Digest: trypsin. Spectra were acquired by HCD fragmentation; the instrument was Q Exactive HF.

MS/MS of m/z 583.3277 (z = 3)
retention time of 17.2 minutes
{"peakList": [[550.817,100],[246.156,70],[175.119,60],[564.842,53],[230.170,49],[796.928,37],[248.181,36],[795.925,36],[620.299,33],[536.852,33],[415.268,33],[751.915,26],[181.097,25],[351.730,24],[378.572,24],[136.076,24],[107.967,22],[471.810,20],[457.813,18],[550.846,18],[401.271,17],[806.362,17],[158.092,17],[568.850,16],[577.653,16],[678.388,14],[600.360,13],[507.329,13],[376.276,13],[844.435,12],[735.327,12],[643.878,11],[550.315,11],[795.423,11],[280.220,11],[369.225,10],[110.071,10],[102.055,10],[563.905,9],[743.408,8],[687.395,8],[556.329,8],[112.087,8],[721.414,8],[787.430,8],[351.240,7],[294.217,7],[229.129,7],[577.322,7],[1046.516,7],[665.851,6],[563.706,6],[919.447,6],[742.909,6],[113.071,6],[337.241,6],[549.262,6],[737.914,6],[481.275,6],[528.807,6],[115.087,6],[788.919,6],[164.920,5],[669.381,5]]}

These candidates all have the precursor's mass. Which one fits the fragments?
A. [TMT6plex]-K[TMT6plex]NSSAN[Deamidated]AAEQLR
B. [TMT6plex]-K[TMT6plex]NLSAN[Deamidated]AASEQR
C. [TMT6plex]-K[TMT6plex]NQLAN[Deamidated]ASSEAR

The answer is C. A count of matched b and y ions gives 4 for A, 4 for B and 18 for C.

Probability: 0.99
Labelled peaks:
y2: 246.156
y1: 175.119
b6 2+: 564.842
tag ion: 230.170
y6: 620.299
b3 2+: 415.268
b10 2+: 751.915
b4 2+: 471.810
y8: 806.362
y1-NH3: 158.092
precursor-NH3 3+: 577.653
b9-H2O 2+: 678.388
b7 2+: 600.360
b5 2+: 507.329
y7: 735.327
b8 2+: 643.878
immonium E: 102.055
b10-NH3 2+: 743.408
b9 2+: 687.395
b6-NH3 2+: 556.329
immonium R-NH3: 112.087
b11 2+: 787.430
b2 2+: 351.240
b1 2+: 294.217
y2-NH3: 229.129
precursor-H2O 3+: 577.322
y9: 919.447
b10-H2O 2+: 742.909
y5: 549.262